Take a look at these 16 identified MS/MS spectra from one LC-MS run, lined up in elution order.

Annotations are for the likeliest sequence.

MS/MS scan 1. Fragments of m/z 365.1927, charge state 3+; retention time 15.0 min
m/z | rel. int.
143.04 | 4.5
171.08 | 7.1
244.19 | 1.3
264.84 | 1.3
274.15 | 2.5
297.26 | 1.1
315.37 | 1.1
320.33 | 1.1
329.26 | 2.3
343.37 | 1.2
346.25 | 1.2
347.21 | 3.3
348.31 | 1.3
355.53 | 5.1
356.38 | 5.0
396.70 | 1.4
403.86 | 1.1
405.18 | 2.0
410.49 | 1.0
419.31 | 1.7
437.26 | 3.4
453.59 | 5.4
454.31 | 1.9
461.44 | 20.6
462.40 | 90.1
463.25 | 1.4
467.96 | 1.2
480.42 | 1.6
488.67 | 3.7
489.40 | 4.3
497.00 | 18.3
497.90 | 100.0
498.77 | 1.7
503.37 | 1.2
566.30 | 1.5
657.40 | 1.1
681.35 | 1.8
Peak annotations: 274.15 [y2 +VR] | 437.26 [y3 +Y] | 462.40 [y7^2+] | 497.90 [y8^2+ +A] | 171.08 [b2 +VA] | 329.26 [b6^2+] | 488.67 [y8-18^2+]
Top hit: VANKDEYVR
How sure: almost certain
Modified residues: none | Matched intensity: 68% | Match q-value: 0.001 | Observed mass: 1092.556 Da

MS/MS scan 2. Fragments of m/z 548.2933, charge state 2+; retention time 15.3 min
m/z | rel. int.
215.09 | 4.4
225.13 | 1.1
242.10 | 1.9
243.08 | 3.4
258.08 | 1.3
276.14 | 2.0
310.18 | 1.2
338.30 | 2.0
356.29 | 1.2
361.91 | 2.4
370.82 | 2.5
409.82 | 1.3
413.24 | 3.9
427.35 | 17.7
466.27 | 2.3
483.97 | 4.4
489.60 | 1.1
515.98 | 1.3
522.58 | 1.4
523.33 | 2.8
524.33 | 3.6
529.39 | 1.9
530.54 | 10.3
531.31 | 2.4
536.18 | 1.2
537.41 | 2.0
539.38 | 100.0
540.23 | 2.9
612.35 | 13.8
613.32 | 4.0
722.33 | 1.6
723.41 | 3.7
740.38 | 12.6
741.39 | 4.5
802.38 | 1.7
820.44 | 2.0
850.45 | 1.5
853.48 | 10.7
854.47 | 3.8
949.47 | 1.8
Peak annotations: 276.14 [y2 +EK] | 413.24 [y3 +H] | 612.35 [y5 +AQ] | 740.38 [y6 +Q] | 370.82 [y6^2+] | 853.48 [y7 +I] | 427.35 [y7^2+] | 483.97 [y8^2+ +I] | 243.08 [b2 +EI] | 820.44 [b7] | 523.33 [y4-18] | 524.33 [y4-17] | 723.41 [y6-17] | 466.27 [b4-18] | 537.41 [b5-18] | 215.09 [a2] | 539.38 [prec-18^2+] | 613.32 [y5 iso1] | 741.39 [y6 iso1] | 854.47 [y7 iso1]
Top hit: EIIQAQHEK
How sure: almost certain
Modified residues: none | Matched intensity: 83% | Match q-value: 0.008 | Observed mass: 1094.572 Da

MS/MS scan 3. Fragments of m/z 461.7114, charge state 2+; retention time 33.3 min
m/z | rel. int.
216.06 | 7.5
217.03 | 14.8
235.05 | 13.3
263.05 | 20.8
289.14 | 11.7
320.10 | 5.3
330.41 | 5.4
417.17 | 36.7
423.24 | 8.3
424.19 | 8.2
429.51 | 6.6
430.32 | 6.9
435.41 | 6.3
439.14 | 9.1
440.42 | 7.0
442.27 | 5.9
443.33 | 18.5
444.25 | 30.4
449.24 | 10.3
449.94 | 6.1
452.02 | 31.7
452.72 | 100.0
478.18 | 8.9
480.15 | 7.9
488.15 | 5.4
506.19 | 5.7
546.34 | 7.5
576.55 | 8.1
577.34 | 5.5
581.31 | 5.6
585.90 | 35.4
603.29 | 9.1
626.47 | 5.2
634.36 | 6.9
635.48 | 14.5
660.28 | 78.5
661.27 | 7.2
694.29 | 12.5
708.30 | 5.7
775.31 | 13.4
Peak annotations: 289.14 [y2 +NR] | 417.17 [y3 +Q] | 603.29 [y4 +W] | 660.28 [y5 +G] | 775.31 [y6 +D] | 263.05 [b2 +FD] | 320.10 [b3 +G] | 506.19 [b4 +W] | 634.36 [b5 +Q] | 488.15 [b4-18] | 235.05 [a2] | 478.18 [a4] | 452.72 [prec-18^2+] | 661.27 [y5 iso1]
Top hit: FDGWQNR
How sure: almost certain
Modified residues: none | Matched intensity: 53% | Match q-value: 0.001 | Observed mass: 921.408 Da

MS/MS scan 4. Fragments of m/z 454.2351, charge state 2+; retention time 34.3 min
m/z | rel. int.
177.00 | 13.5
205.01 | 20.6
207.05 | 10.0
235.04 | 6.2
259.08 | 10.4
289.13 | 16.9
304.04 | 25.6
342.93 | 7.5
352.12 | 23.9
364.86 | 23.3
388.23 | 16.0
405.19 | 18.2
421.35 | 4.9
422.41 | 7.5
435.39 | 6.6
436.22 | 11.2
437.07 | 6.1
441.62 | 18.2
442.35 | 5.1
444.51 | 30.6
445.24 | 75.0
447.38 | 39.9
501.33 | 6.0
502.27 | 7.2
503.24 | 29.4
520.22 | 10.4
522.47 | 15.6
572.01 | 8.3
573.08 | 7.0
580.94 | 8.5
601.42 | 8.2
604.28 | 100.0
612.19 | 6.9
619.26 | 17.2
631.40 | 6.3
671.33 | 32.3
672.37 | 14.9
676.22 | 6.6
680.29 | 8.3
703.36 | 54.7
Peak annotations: 289.13 [y3 +GGR] | 388.23 [y4 +V] | 503.24 [y5 +D] | 604.28 [y6 +T] | 703.36 [y7 +V] | 352.12 [y7^2+] | 205.01 [b2 +GF] | 304.04 [b3 +V] | 405.19 [b4 +T] | 520.22 [b5 +D] | 619.26 [b6 +V] | 676.22 [b7 +G] | 502.27 [b5-18] | 177.00 [a2] | 445.24 [prec-18^2+]
Top hit: GFVTDVGGR
How sure: almost certain
Modified residues: none | Matched intensity: 58% | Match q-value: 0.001 | Observed mass: 906.456 Da

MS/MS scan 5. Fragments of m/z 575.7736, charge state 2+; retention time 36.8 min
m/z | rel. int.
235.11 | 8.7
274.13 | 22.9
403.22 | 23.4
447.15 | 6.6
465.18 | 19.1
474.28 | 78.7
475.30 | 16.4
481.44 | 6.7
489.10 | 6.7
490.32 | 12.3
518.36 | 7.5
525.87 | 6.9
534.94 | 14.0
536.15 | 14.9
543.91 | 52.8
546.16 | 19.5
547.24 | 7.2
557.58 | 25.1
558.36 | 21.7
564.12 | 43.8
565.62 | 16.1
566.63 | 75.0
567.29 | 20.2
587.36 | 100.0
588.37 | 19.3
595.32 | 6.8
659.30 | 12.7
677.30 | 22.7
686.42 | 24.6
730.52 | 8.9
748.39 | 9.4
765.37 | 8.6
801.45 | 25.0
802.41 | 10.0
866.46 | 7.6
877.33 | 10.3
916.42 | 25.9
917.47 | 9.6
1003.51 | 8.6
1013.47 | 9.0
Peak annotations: 274.13 [y2 +VR] | 403.22 [y3 +E] | 474.28 [y4 +A] | 587.36 [y5 +I] | 686.42 [y6 +V] | 801.45 [y7 +D] | 916.42 [y8 +D] | 1003.51 [y9 +S] | 235.11 [b2 +M[+15.9949]S] | 465.18 [b4 +DD] | 564.12 [b5 +V] | 677.30 [b6 +I] | 748.39 [b7 +A] | 877.33 [b8 +E] | 447.15 [b4-18] | 546.16 [b5-18] | 659.30 [b6-18] | 536.15 [a5] | 566.63 [prec-18^2+] | 475.30 [y4 iso1] | 547.24 [b5-18 iso1] | 588.37 [y5 iso1] | 802.41 [y7 iso1] | 917.47 [y8 iso1]
Top hit: M[+15.9949]SDDVIAEVR
How sure: almost certain
Modified residues: oxidation on M1 | Matched intensity: 73% | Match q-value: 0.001 | Observed mass: 1149.533 Da

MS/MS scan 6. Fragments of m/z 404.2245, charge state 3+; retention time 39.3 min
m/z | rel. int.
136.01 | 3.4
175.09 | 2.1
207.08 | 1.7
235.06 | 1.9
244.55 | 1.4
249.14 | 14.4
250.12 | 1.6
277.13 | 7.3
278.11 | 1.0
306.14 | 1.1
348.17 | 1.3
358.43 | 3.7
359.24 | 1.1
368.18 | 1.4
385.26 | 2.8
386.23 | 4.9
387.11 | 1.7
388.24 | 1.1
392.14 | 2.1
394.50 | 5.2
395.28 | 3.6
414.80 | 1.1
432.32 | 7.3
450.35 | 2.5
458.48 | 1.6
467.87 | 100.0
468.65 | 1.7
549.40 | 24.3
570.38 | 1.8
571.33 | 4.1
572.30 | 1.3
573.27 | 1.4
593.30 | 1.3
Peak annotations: 175.09 [y1 +R] | 432.32 [y7^2+] | 467.87 [y8^2+ +A] | 549.40 [y9^2+ +Y] | 277.13 [b2 +LY] | 249.14 [a2] | 136.01 [Y immonium]
Top hit: LYAFLDGQKR
How sure: almost certain
Modified residues: none | Matched intensity: 74% | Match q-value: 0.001 | Observed mass: 1209.652 Da

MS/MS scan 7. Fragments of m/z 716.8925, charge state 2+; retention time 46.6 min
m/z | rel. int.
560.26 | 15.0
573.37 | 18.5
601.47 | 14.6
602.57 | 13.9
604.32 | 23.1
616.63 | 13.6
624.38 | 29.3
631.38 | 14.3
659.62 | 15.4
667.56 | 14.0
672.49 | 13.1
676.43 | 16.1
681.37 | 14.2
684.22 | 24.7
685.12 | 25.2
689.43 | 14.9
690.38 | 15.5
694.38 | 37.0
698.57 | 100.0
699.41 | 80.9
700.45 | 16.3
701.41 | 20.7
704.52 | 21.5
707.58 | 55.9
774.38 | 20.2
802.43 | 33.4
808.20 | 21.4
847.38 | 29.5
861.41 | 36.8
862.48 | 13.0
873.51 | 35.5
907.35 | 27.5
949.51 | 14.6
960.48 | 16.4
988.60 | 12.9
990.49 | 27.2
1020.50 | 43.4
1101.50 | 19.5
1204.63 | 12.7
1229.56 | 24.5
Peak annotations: 573.37 [y5] | 701.41 [y6 +Q] | 802.43 [y7 +T] | 873.51 [y8 +A] | 1020.50 [y9 +F] | 560.26 [b5] | 631.38 [b6 +A] | 988.60 [b9 +TQQ] | 1101.50 [b10 +L] | 1229.56 [b11 +Q] | 960.48 [a9] | 707.58 [prec-18^2+]
Top hit: LAEVFATQQLQGK
How sure: almost certain
Modified residues: none | Matched intensity: 31% | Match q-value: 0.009 | Observed mass: 1431.770 Da

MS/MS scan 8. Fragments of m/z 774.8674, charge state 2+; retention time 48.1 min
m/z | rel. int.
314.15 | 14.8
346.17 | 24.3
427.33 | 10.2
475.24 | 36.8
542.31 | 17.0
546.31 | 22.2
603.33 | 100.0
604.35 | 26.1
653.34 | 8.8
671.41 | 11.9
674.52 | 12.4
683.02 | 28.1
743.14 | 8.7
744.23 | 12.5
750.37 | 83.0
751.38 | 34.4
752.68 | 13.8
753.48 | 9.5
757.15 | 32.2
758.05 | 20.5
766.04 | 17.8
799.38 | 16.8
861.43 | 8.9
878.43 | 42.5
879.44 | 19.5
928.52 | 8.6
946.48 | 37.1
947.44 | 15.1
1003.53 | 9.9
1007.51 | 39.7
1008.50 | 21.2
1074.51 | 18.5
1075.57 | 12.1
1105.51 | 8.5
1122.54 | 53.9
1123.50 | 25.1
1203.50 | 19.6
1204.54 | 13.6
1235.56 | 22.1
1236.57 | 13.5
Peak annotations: 346.17 [y3 +GNR] | 475.24 [y4 +E] | 546.31 [y5 +A] | 603.33 [y6 +G] | 750.37 [y7 +F] | 878.43 [y8 +Q] | 1007.51 [y9 +E] | 1122.54 [y10 +D] | 1235.56 [y11 +L] | 683.02 [y12^2+ +E] | 314.15 [b3 +LAE] | 427.33 [b4 +L] | 542.31 [b5 +D] | 671.41 [b6 +E] | 799.38 [b7 +Q] | 946.48 [b8 +F] | 1003.53 [b9 +G] | 1074.51 [b10 +A] | 1203.50 [b11 +E] | 861.43 [y8-17] | 1105.51 [y10-17] | 653.34 [b6-18] | 928.52 [b8-18] | 766.04 [prec-18^2+] | 604.35 [y6 iso1] | 751.38 [y7 iso1] | 879.44 [y8 iso1] | 947.44 [b8 iso1] | 1008.50 [y9 iso1] | 1075.57 [b10 iso1] | 1123.50 [y10 iso1] | 1204.54 [b11 iso1] | 1236.57 [y11 iso1]
Top hit: LAELDEQFGAEGNR
How sure: almost certain
Modified residues: none | Matched intensity: 88% | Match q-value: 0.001 | Observed mass: 1547.720 Da

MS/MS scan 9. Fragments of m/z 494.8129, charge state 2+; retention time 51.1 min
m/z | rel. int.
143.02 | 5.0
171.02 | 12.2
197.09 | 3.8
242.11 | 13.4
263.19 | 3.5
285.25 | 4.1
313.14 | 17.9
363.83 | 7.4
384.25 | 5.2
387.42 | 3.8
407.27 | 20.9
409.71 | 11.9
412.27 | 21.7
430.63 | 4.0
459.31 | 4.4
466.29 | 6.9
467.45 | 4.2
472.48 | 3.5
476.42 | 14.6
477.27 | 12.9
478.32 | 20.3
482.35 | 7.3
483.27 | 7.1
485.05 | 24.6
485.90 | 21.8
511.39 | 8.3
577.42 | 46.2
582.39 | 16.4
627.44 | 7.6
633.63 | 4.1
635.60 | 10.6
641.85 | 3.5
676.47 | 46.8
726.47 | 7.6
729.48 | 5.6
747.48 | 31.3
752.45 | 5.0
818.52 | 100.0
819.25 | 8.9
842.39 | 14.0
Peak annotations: 407.27 [y3 +FIK] | 478.32 [y4 +A] | 577.42 [y5 +V] | 676.47 [y6 +V] | 747.48 [y7 +A] | 818.52 [y8 +A] | 409.71 [y8^2+] | 459.31 [y9^2+ +V] | 171.02 [b2 +AV] | 242.11 [b3 +A] | 313.14 [b4 +A] | 412.27 [b5 +V] | 511.39 [b6 +V] | 582.39 [b7 +A] | 729.48 [b8 +F] | 842.39 [b9 +I] | 143.02 [a2] | 285.25 [a4] | 384.25 [a5]
Top hit: AVAAVVAFIK
How sure: almost certain
Modified residues: none | Matched intensity: 70% | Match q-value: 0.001 | Observed mass: 987.611 Da

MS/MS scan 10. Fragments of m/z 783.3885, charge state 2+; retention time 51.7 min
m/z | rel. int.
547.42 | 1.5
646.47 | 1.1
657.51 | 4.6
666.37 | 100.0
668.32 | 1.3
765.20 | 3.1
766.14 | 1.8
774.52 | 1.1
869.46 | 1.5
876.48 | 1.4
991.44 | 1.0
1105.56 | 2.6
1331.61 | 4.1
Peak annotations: 646.47 [y6] | 1105.56 [y10] | 1331.61 [y12 +PE] | 666.37 [y12^2+] | 657.51 [y12-18^2+]
Top hit: AYPENDTEVSSLLK
How sure: highly likely
Modified residues: none | Matched intensity: 90% | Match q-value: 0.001 | Observed mass: 1564.762 Da

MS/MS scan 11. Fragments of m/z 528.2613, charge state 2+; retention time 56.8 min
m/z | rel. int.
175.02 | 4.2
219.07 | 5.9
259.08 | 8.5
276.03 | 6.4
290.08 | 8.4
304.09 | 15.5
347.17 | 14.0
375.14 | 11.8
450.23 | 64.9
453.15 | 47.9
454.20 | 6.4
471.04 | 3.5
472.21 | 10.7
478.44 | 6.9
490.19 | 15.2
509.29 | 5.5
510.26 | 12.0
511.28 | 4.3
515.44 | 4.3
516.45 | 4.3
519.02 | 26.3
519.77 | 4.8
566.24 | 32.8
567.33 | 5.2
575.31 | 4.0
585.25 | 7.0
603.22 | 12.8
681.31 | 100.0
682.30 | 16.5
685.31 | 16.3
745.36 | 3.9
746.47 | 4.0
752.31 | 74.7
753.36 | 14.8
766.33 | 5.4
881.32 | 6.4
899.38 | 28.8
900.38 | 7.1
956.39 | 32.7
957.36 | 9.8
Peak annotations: 175.02 [y1 +R] | 290.08 [y2 +D] | 453.15 [y3 +Y] | 566.24 [y4 +L] | 681.31 [y5 +D] | 752.31 [y6 +A] | 899.38 [y7 +F] | 450.23 [y7^2+] | 956.39 [y8 +G] | 304.09 [b3 +VGF] | 375.14 [b4 +A] | 490.19 [b5 +D] | 603.22 [b6 +L] | 766.33 [b7 +Y] | 472.21 [b5-18] | 585.25 [b6-18] | 276.03 [a3] | 347.17 [a4] | 575.31 [a6] | 519.02 [prec-18^2+] | 454.20 [y3 iso1] | 567.33 [y4 iso1] | 682.30 [y5 iso1] | 753.36 [y6 iso1] | 900.38 [y7 iso1] | 957.36 [y8 iso1]
Top hit: VGFADLYDR
How sure: almost certain
Modified residues: none | Matched intensity: 87% | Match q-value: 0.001 | Observed mass: 1054.508 Da

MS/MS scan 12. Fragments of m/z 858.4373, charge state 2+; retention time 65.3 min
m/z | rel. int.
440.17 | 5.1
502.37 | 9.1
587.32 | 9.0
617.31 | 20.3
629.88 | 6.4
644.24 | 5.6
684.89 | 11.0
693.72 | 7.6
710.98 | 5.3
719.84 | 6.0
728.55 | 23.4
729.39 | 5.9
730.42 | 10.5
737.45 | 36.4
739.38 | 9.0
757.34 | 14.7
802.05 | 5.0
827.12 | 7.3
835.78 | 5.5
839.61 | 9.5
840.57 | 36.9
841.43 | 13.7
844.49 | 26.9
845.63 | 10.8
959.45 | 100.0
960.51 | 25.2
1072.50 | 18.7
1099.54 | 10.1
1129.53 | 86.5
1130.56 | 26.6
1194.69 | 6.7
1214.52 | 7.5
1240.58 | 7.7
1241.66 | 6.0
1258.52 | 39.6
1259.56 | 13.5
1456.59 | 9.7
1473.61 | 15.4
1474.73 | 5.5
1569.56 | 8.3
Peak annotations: 502.37 [y4] | 617.31 [y5 +D] | 730.42 [y6 +I] | 844.49 [y7 +N] | 959.45 [y8 +D] | 1072.50 [y9 +I] | 1129.53 [y10 +G] | 1258.52 [y11 +E] | 629.88 [y11^2+] | 693.72 [y12^2+ +Q] | 1473.61 [y13 +S] | 737.45 [y13^2+] | 802.05 [y14^2+ +E] | 587.32 [b5] | 644.24 [b6 +G] | 757.34 [b7 +I] | 1099.54 [b10 +DNI] | 1214.52 [b11 +D] | 1456.59 [b13 +EI] | 1569.56 [b14 +L] | 1240.58 [y11-18] | 684.89 [y12-18^2+] | 728.55 [y13-18^2+] | 440.17 [b4-18] | 739.38 [b7-18] | 845.63 [y7 iso1] | 960.51 [y8 iso1] | 1130.56 [y10 iso1] | 1259.56 [y11 iso1] | 1474.73 [y13 iso1]
Top hit: IESQEGIDNIDEILK
How sure: almost certain
Modified residues: none | Matched intensity: 85% | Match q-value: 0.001 | Observed mass: 1714.860 Da

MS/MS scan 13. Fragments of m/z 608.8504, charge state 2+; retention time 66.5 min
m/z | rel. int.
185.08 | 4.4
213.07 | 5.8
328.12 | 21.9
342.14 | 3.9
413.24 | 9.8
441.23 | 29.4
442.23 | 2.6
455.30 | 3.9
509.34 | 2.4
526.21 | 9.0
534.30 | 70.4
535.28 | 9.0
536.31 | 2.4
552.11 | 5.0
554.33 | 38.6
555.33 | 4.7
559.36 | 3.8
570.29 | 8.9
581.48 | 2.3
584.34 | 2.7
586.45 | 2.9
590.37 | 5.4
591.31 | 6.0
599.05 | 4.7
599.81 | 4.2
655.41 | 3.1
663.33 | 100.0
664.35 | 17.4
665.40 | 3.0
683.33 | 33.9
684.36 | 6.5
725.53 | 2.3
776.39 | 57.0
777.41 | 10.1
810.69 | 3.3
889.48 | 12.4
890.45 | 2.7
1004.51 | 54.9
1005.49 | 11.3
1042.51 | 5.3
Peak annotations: 534.30 [y4] | 663.33 [y5 +E] | 776.39 [y6 +L] | 889.48 [y7 +L] | 1004.51 [y8 +D] | 559.36 [y9^2+ +I] | 213.07 [b2 +VI] | 328.12 [b3 +D] | 441.23 [b4 +L] | 554.33 [b5 +L] | 683.33 [b6 +E] | 1042.51 [b9 +PYV] | 185.08 [a2] | 413.24 [a4] | 655.41 [a6] | 442.23 [b4 iso1] | 535.28 [y4 iso1] | 555.33 [b5 iso1] | 664.35 [y5 iso1] | 684.36 [b6 iso1] | 777.41 [y6 iso1] | 890.45 [y7 iso1] | 1005.49 [y8 iso1]
Top hit: VIDLLEPYVR
How sure: almost certain
Modified residues: none | Matched intensity: 88% | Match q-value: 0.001 | Observed mass: 1215.686 Da

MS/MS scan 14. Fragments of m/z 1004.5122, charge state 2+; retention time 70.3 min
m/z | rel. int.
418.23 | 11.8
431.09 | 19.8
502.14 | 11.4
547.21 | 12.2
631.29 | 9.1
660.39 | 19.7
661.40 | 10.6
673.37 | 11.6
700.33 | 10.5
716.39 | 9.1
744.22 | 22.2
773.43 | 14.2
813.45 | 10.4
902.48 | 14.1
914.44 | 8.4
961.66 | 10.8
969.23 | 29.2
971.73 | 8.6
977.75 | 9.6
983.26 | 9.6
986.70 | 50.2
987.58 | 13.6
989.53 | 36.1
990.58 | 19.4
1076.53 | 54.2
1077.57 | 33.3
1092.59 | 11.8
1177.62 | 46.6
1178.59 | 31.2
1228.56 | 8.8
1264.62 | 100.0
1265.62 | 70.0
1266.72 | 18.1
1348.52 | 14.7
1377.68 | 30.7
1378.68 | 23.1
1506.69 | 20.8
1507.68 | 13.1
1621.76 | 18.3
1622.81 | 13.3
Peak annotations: 418.23 [y4] | 547.21 [y5 +E] | 660.39 [y6 +L] | 773.43 [y7 +I] | 902.48 [y8 +E] | 989.53 [y9 +S] | 1076.53 [y10 +S] | 1177.62 [y11 +T] | 1264.62 [y12 +S] | 1377.68 [y13 +L] | 1506.69 [y14 +E] | 1621.76 [y15 +D] | 969.23 [y18^2+ +PAF] | 502.14 [b5] | 631.29 [b6 +E] | 744.22 [b7 +L] | 1348.52 [b13] | 813.45 [b8-18] | 914.44 [b9-18] | 716.39 [a7] | 661.40 [y6 iso1] | 990.58 [y9 iso1] | 1077.57 [y10 iso1] | 1178.59 [y11 iso1] | 1265.62 [y12 iso1] | 1378.68 [y13 iso1] | 1507.68 [y14 iso1] | 1622.81 [y15 iso1]
Top hit: APAFDELSTSSEILETGIK
How sure: almost certain
Modified residues: none | Matched intensity: 79% | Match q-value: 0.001 | Observed mass: 2007.010 Da

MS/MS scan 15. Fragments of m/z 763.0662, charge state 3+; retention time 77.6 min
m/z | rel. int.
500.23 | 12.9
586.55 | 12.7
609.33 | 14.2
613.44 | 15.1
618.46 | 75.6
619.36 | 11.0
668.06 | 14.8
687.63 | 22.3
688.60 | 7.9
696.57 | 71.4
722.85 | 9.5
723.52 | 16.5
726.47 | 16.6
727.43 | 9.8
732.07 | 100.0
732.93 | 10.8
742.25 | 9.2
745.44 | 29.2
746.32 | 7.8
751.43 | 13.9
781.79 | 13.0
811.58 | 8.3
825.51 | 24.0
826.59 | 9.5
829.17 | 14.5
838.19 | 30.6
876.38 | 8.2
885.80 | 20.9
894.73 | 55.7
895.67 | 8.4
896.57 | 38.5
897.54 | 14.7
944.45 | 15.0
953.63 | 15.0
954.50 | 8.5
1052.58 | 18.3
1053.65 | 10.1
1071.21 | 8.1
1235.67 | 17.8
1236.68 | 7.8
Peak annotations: 723.52 [y6] | 1235.67 [y12] | 618.46 [y12^2+] | 668.06 [y13^2+ +V] | 696.57 [y14^2+ +G] | 732.07 [y15^2+ +A] | 781.79 [y16^2+ +V] | 838.19 [y17^2+ +I] | 894.73 [y18^2+ +I] | 944.45 [y19^2+ +V] | 500.23 [b5] | 613.44 [b6 +I] | 726.47 [b7 +I] | 825.51 [b8 +V] | 896.57 [b9 +A] | 953.63 [b10 +G] | 1052.58 [b11 +V] | 1071.21 [b22^2+] | 609.33 [y12-18^2+] | 829.17 [y17-18^2+] | 745.44 [b16-18^2+] | 727.43 [b7 iso1] | 826.59 [b8 iso1] | 897.54 [b9 iso1] | 954.50 [b10 iso1] | 1053.65 [b11 iso1] | 1236.68 [y12 iso1]
Top hit: DGDLVIIVAGVPVGDSGTTNLM[+15.9949]K
How sure: highly likely
Modified residues: oxidation on M22 | Matched intensity: 82% | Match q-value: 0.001 | Observed mass: 2286.177 Da

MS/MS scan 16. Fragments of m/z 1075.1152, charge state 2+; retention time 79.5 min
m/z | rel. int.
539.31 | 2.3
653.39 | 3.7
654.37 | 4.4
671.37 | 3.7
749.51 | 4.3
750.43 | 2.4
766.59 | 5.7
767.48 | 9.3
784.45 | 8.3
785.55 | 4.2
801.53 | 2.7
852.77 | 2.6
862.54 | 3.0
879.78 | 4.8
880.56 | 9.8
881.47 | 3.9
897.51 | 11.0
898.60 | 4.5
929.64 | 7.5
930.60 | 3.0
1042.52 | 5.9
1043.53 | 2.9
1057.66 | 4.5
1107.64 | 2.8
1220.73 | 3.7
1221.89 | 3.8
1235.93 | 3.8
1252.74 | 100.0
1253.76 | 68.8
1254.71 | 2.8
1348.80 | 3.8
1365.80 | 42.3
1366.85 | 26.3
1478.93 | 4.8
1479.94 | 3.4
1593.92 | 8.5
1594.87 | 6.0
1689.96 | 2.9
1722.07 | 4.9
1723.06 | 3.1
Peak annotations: 801.53 [y7] | 929.64 [y8 +Q] | 1042.52 [y9 +L] | 1252.74 [y11 +PL] | 1365.80 [y12 +L] | 1478.93 [y13 +I] | 1593.92 [y14 +D] | 1722.07 [y15 +Q] | 671.37 [b6] | 784.45 [b7 +I] | 897.51 [b8 +L] | 1107.64 [b10 +PL] | 1220.73 [b11 +L] | 1689.96 [b15] | 539.31 [b5-17] | 653.39 [b6-18] | 767.48 [b7-17] | 880.56 [b8-17] | 785.55 [b7 iso1] | 881.47 [b8-17 iso1] | 898.60 [b8 iso1] | 930.60 [y8 iso1] | 1043.53 [y9 iso1] | 1253.76 [y11 iso1] | 1366.85 [y12 iso1] | 1479.94 [y13 iso1] | 1594.87 [y14 iso1] | 1723.06 [y15 iso1]
Top hit: ISNIQDILPLLQEIVQQGK
How sure: almost certain
Modified residues: none | Matched intensity: 89% | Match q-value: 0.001 | Observed mass: 2148.216 Da

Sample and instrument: Peptides were generated by digestion with trypsin. The instrument in this experiment was LTQ Orbitrap Velos; ions were fragmented by CID. Fragment masses are of low resolution, good to about 0.5 m/z.